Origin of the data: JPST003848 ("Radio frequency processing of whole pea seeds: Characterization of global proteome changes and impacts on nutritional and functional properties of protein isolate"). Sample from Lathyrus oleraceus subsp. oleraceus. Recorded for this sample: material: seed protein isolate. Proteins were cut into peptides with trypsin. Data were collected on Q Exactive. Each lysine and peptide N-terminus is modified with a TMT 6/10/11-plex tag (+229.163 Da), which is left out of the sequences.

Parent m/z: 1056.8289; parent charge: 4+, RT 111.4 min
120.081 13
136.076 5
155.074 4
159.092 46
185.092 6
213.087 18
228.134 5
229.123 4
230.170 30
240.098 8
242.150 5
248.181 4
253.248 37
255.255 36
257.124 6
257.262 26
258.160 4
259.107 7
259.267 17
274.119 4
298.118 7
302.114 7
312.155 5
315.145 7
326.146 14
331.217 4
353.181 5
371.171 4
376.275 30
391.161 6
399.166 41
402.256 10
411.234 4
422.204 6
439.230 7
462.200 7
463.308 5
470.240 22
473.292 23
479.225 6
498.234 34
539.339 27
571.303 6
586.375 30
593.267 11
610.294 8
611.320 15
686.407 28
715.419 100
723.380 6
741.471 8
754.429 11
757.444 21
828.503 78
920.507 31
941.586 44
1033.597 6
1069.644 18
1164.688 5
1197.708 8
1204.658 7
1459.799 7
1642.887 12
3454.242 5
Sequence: TAAIEILQQFDWQVPDWVIVPGGNLGNIYAFYK (confidence 90%)
Modifications: only the fixed ones
Chemical formula: C196[13C]8H301N43[15N]2O52
Monoisotopic mass: 4223.2501 Da
Error: +8.6 ppm
Intensity explained: 73%
Bond coverage: 18 of 32
Observed mass: 4223.286 Da
Peak assignments: 120.081 [F immonium], 136.076 [Y immonium], 159.092 [W immonium], 185.092 [internal PD-CO], 213.087 [internal PD], 228.134 [internal QV], 230.170 [tag ion], 242.150 [internal LQ], 257.124 [internal QQ], 274.119 [internal DW-CO], 302.114 [internal DW], 312.155 [internal VPD], 315.145 [internal WQ], 326.146 [internal PGGN], 331.217 [b1], 376.275 [y1], 391.161 [internal QFD], 399.166 [internal PDW], 402.256 [b2], 439.230 [internal PGGNL], 473.292 [b3], 498.234 [internal VPDW], 539.339 [y2], 586.375 [b4], 611.320 [internal PDWVI], 686.407 [y3], 715.419 [b5], 757.444 [y4], 828.503 [b6], 920.507 [y5], 941.586 [b7], 1033.597 [y6], 1069.644 [b8], 1197.708 [b9], 1204.658 [y8], 1459.799 [b11], 1642.887 [y13]